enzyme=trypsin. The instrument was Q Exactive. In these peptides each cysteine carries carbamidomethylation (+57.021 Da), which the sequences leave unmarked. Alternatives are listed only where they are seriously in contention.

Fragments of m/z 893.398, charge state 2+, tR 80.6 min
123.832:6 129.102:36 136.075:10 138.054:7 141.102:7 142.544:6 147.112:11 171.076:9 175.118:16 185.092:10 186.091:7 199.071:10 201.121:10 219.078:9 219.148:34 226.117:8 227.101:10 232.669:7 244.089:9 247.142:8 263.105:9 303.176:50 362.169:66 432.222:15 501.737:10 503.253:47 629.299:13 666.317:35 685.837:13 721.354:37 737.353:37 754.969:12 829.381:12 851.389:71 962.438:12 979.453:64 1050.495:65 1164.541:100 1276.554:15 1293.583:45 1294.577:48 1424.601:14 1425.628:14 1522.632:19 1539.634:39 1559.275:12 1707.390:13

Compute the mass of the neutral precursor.
The m/z less the proton mass (1.00728), all multiplied by 2, is 1784.781 Da.

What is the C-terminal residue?
R = arginine.

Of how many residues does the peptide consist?
Residue count: 15.

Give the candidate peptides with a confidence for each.
1) VFDMENAQNAYAEQR [confident, 99%]

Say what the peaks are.
- y10, 1164.541
- y7, 851.389
- b3, 362.169
- y9, 1050.495
- y8, 979.453
- y2, 303.176
- y11 13C, 1294.577
- y4, 503.253
- y11, 1293.583
- y13, 1539.634
- y6, 737.353
- y5, 666.317
- a2, 219.148
- y13-NH3, 1522.632
- y1, 175.118
- y11-NH3, 1276.554
- y3, 432.222
- y12, 1424.601
- y8-NH3, 962.438
- Imm-Y, 136.075
- internal-EN, 244.089
- b2, 247.142

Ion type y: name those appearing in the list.
y1, y2, y3, y4, y5, y6, y7, y8, y9, y10, y11, y12 and y13.